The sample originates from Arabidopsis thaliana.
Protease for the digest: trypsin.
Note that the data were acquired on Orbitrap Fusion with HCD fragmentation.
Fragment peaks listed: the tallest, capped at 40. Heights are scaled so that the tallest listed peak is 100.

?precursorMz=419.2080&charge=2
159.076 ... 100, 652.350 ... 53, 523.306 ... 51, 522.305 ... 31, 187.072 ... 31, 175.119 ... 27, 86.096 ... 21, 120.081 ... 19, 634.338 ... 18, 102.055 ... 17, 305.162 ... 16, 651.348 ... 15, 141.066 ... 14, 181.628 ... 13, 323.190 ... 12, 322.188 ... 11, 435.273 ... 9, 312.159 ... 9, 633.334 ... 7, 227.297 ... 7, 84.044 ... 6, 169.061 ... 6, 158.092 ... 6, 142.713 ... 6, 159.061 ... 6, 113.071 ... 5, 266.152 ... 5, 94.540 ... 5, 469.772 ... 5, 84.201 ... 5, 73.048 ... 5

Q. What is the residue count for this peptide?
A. 7 residues in total.

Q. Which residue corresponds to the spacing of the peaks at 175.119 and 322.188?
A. The distance between the peaks is 147.069, which fits the residue mass of phenylalanine (F), 147.068.

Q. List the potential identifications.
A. DAESLFR
Estimated confidence: very strong
Alternative assignments: -

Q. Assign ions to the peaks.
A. y1 175.119; y2 322.188; y3 435.273; y4 522.305; y5 651.348; b2 187.072; y1-NH3 158.092; y2-NH3 305.162; y5-H2O 633.334; b2-H2O 169.061; a2 159.076; imm. E-H2O 84.044; imm. L/I 86.096; imm. E 102.055; imm. F 120.081

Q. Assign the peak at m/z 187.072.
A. The annotation at m/z 187.072 is b2, which stands for the first 2 residues (DA), charge 1+.

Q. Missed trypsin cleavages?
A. Missed sites: 0.